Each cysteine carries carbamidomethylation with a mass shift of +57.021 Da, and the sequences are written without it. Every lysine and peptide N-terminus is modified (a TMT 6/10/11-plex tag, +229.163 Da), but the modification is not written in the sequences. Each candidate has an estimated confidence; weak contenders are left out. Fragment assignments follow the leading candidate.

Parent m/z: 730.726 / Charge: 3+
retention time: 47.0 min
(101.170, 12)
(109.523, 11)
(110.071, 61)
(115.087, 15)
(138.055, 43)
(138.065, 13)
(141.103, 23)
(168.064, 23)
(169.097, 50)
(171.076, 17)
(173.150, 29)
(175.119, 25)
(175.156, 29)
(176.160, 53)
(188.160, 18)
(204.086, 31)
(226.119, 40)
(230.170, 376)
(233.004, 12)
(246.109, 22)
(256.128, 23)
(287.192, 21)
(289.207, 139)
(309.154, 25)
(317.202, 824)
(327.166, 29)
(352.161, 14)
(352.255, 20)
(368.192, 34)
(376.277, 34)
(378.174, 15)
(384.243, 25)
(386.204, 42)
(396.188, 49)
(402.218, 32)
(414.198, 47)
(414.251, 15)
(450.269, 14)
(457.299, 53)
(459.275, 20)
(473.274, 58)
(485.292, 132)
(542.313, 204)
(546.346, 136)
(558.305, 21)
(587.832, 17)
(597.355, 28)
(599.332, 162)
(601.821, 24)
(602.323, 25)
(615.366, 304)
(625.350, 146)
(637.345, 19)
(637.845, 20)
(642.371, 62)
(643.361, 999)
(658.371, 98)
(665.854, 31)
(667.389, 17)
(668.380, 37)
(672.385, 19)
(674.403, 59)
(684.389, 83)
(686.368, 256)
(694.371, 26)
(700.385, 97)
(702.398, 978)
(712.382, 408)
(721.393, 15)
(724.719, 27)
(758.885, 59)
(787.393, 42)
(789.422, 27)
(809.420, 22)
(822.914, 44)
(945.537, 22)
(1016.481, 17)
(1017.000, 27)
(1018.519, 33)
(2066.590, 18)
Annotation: 376.277 is y1 +K | 546.346 is y3 +P(ox)G | 674.403 is y5 +GA | 789.422 is y6 +D | 287.192 is b1 +G | 402.218 is b2 +D | 945.537 is b5 +KGE | 473.274 is b5^2 | 558.305 is b7^2 +P(ox)G | 601.821 is b8^2 +S | 637.345 is b9^2 +A | 665.854 is b10^2 +G | 758.885 is b12^2 +AD | 787.393 is b13^2 +G | 822.914 is b14^2 +A | 724.719 is p-H2O^3 | 230.170 is intact tag | 602.323 is b8^2 isotope | 637.845 is b9^2 isotope
Shortlist:
- GDKGEP(ox)GSAGADGAP(ox)GK | 40%

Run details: Biological source: Canis lupus familiaris. CSF proteins (35 µg) reduced, alkylated, acetone-precipitated, trypsin-digested, TMT sixplex labelled with pooled internal standard; nanoLC on 50 cm PepMap C18, 120 min gradient, Q Exactive Plus positive mode DDA Top8 with HCD. Experimental condition: material: cerebrospinal fluid. The protease used was trypsin. Instrument of acquisition: Q Exactive Plus.